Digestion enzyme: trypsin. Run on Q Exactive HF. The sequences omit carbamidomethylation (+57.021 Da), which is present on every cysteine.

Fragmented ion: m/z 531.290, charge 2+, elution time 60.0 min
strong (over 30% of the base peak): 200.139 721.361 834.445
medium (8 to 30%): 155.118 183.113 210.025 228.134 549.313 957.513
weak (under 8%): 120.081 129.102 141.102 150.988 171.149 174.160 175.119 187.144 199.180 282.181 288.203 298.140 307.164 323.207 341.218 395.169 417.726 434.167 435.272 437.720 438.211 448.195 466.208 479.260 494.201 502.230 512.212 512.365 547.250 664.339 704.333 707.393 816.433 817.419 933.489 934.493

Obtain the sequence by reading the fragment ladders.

A neutral mass of 1060.565 Da follows from the precursor at m/z 531.290 with charge 2+.

Stepping through the y ions from the C-terminus, beginning from water plus a proton (19.018):
y1 175.119: +156.101 = R
y2 288.203: +113.084 = L/I
y3 435.272: +147.069 = F
y4 549.313: +114.041 = N
y5 664.339: +115.026 = D
y6 721.361: +57.022 = G
y7 834.445: +113.084 = L/I
Going from the last y ion to the whole peptide (MH+): 227.13 = a gap that could be A + R, or L/I + N, or Q + V

b ladder, read from the N-terminal end, beginning with a proton (1.007):
b2 228.134: +227.127 = a gap that could be A + R, or L/I + N, or Q + V
b3 341.218: +113.084 = L/I

Reading, N- to C-terminus: <227.127>LGDNFLR (unresolved stretches are given as masses). Leu and Ile weigh the same, so both are written L.

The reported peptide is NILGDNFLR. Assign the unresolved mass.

Gap 227.127 -> NI (227.127)
Calculated mass 1060.567 Da; observed 1060.565 Da.

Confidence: high, 99%
Assigned peaks: y7+ at 834.445; a2+ at 200.139; y6+ at 721.361; b2+ at 228.134; y4+ at 549.313; y1+ at 175.119; b3+ at 341.218; y5+ at 664.339; y7-NH3+ at 817.419; y7++ at 417.726; y2+ at 288.203; imm(F) at 120.081; y6-NH3+ at 704.333; y3+ at 435.272; b3-H2O+ at 323.207; y7-H2O+ at 816.433; internal GDNF at 434.167